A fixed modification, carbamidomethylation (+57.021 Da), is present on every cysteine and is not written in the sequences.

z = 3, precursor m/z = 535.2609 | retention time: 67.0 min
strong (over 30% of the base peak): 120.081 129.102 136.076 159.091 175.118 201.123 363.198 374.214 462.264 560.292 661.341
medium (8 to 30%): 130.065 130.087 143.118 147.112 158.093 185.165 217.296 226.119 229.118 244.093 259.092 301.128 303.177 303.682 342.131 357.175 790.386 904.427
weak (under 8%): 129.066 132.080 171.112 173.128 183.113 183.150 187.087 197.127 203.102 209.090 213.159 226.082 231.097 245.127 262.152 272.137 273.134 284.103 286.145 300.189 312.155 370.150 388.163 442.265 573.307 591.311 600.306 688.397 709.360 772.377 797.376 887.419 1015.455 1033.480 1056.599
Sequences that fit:
1) AGIDLTENETWAQR (almost certain, 98%)
Mods: none
Precursor error: -1.8 ppm
Protein match: Cation-transporting P-type ATPase (IGS65_000915, A0AAX1K2Q8)
Residues: 428-441
Species: Streptococcus mutans
Observed mass: 1602.761 Da
Order not fixed by the main ion series: A1-G2, I3-D4, L5-T6
Explained peaks: 129.066 b2 | 158.093 y1-17 | 159.091 imm(W) | 175.118 y1 | 272.137 y4-17^2+ | 303.177 y2 | 357.175 b4 | 374.214 y3 | 560.292 y4 | 661.341 y5 | 772.377 y6-18 | 790.386 y6 | 797.376 b8-17 | 904.427 y7 | 1015.455 y8-18 | 1033.480 y8

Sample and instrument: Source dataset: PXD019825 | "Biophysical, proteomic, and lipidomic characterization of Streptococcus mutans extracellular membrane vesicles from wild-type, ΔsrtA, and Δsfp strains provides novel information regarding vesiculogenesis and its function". Taxon: Streptococcus mutans serotype C. Conditions of this sample: material: cytoplasmic membrane; medium: Terleckyj defined medium; genotype: wild type. The digestion used trypsin. These spectra were measured on Q Exactive HF.